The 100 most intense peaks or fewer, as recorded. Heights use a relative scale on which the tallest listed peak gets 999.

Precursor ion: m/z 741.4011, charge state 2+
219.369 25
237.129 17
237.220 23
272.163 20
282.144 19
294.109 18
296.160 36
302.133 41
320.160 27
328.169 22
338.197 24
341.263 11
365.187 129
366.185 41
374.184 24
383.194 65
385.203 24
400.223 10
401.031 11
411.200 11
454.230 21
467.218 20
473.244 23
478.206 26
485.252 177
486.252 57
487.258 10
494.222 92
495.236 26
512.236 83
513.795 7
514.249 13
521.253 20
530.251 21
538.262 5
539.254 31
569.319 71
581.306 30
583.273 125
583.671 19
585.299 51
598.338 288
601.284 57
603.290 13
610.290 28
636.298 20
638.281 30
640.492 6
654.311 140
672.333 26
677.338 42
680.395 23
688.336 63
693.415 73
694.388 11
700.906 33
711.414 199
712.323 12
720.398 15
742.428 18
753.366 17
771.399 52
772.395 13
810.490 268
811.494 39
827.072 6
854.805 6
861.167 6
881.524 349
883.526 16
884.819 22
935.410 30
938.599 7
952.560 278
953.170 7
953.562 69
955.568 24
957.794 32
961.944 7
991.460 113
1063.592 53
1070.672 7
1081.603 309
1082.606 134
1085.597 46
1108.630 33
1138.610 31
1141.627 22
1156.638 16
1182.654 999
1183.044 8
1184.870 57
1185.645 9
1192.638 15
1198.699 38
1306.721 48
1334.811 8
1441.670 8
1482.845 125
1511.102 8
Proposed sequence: [+57.0215]-EITEAAVLLFYR [low]; alternatively E[+57.0215]ITEAAVLLFYR [very low]
Ion assignments for the leading candidate:
- a2, 272.163
- b2-H2O, 282.144
- internal TEA, 302.133
- b3-H2O, 383.194
- y3, 485.252
- y3 isotope, 486.252
- y3 2nd isotope, 487.258
- b4-H2O, 512.236
- b4, 530.251
- y4-NH3, 581.306
- b5-H2O, 583.273
- y4, 598.338
- b5, 601.284
- b6-H2O, 654.311
- b6, 672.333
- y5-NH3, 694.388
- y5, 711.414
- b7-H2O, 753.366
- b7, 771.399
- y6, 810.490
- y6 isotope, 811.494
- y7, 881.524
- y8, 952.560
- y8 isotope, 953.562
- y9-H2O, 1063.592
- y9, 1081.603
- y9 isotope, 1082.606
- y10, 1182.654

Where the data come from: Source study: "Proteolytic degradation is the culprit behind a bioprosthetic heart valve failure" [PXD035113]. This one is from Homo sapiens. Peptides were produced with trypsin as the protease. Data acquired on maXis.